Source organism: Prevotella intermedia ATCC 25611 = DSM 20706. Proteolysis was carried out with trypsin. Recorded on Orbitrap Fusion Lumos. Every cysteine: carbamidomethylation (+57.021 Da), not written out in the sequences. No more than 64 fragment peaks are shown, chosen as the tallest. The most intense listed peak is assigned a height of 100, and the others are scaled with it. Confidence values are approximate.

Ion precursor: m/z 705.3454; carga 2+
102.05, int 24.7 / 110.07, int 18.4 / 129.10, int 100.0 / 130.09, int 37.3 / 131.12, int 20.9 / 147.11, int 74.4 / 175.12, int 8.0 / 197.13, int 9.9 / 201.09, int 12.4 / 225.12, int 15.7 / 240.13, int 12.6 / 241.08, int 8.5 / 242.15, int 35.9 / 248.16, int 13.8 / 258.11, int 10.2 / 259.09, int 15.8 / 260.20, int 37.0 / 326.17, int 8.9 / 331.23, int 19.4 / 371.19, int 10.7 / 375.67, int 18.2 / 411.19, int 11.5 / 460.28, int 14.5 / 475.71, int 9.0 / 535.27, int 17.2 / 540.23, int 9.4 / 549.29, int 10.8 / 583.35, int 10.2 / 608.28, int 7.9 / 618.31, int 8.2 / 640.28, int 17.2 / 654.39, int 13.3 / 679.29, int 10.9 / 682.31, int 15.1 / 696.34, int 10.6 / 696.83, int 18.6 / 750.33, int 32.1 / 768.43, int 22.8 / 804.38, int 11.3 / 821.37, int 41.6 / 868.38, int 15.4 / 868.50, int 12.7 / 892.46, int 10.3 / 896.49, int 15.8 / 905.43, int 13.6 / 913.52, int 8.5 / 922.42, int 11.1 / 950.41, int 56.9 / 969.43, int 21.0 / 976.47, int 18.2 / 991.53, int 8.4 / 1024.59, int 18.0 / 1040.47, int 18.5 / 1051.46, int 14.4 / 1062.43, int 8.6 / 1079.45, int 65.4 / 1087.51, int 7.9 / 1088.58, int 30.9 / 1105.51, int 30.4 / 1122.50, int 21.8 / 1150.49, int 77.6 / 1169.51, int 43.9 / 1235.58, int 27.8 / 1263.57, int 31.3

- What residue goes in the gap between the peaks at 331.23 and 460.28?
  The peaks are 129.05 apart, matching glutamate (E) with residue mass 129.04.

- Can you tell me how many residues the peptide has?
  Its length is 12 residues.

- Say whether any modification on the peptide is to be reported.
  No reportable modification.

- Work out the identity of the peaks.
  m/z 102.05: imm. E
m/z 129.10: y_1-H2O
m/z 130.09: y_1-NH3
m/z 147.11: y_1
m/z 201.09: internal-AE
m/z 241.08: internal-EE-H2O
m/z 259.09: internal-EE
m/z 260.20: y_2
m/z 331.23: y_3
m/z 375.67: b_6++
m/z 411.19: b_7++
m/z 460.28: y_4
m/z 475.71: b_8++
m/z 540.23: b_9++
m/z 679.29: b_5
m/z 696.34: parent-H2O++
m/z 696.83: parent-NH3++
m/z 750.33: b_6
m/z 821.37: b_7
m/z 922.42: a_8
m/z 950.41: b_8
m/z 976.47: y_9
m/z 1051.46: a_9
m/z 1062.43: b_9-NH3
m/z 1079.45: b_9
m/z 1122.50: a_10
m/z 1150.49: b_10
m/z 1235.58: y_11-H2O
m/z 1263.57: b_11

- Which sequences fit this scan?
  RYNMNAAEEALK - 0.99
Likely interfering peptide: IQEATWM[Oxidation]SAETK, charge 2, m/z 705.83; its peaks: b_2 242.15, y_2 248.16, b_3 371.19, y_5 535.27, y_6 682.31, y_7 868.38, y_8 969.43, y_9 1040.47, y_10 1169.51